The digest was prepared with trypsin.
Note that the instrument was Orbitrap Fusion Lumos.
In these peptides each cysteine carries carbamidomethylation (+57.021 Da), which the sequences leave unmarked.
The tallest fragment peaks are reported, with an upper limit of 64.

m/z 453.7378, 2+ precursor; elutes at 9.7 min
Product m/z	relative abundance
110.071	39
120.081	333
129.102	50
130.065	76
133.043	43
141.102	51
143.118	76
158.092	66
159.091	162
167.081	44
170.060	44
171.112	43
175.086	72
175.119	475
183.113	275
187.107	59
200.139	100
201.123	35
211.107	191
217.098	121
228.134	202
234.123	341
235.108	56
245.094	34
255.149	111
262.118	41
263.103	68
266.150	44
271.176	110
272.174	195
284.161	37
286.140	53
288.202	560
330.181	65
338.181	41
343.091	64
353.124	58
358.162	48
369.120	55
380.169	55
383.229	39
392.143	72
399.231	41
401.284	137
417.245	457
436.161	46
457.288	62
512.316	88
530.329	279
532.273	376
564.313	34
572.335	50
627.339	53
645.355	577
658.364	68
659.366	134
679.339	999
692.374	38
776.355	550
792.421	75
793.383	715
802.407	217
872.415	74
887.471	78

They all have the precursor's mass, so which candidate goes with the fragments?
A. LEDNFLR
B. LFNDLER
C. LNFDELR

LNFDELR (C). In terms of matched b and y ions, the counts are 4 for A, 4 for B and 7 for C.

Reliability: 0.98
Peak assignments: 120.081 is imm(F) | 158.092 is y1-NH3 | 175.119 is y1 | 200.139 is a2 | 211.107 is b2-NH3 | 228.134 is b2 | 234.123 is internal NF-CO | 235.108 is internal FD-CO | 262.118 is internal NF | 263.103 is internal FD | 271.176 is y2-NH3 | 288.202 is y2 | 358.162 is internal DEL | 392.143 is internal FDE | 399.231 is y3-H2O | 417.245 is y3 | 532.273 is y4 | 679.339 is y5 | 776.355 is y6-NH3 | 793.383 is y6